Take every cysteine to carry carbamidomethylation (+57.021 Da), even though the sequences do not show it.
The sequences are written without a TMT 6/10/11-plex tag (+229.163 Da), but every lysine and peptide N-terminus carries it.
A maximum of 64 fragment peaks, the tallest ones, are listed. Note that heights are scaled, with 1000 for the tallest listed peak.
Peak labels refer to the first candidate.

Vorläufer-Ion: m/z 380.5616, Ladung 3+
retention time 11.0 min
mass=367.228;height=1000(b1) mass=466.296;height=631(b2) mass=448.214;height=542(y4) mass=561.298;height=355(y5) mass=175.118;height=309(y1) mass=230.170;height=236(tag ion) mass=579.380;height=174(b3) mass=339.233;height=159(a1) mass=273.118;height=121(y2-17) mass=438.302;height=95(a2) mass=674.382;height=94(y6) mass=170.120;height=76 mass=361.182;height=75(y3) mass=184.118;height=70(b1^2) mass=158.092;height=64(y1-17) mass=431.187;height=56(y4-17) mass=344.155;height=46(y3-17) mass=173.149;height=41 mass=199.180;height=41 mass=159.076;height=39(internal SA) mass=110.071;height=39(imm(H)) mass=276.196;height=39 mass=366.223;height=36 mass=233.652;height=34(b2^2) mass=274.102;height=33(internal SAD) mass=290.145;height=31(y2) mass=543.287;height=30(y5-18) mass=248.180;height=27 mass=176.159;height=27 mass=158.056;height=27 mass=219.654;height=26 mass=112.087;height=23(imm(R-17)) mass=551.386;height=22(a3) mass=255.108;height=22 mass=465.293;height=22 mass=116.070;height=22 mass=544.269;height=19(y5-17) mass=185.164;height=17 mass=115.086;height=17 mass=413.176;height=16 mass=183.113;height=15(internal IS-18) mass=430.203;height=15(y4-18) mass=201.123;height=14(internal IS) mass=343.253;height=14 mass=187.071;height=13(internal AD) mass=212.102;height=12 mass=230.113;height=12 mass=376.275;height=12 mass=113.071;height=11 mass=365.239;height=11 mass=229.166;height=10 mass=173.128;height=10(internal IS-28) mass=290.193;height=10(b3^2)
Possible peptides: {"HVLISADR": 0.99}
Modified residues: only the fixed ones
Precursor mass error: -2.8 ppm
Bond coverage: 7 of 7
Species: Chaetomium thermophilum

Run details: organism=Thermochaetoides thermophila. The sample: strain: CGMCC 3.17990; material: mycelium; medium: CCM medium; time: 3 days growth; temperature: 30, 50 and 55 °C mixed in one TMT set; fraction: 8. Proteolytic enzyme: trypsin. Instrument = Q Exactive Plus; fragmentation = HCD.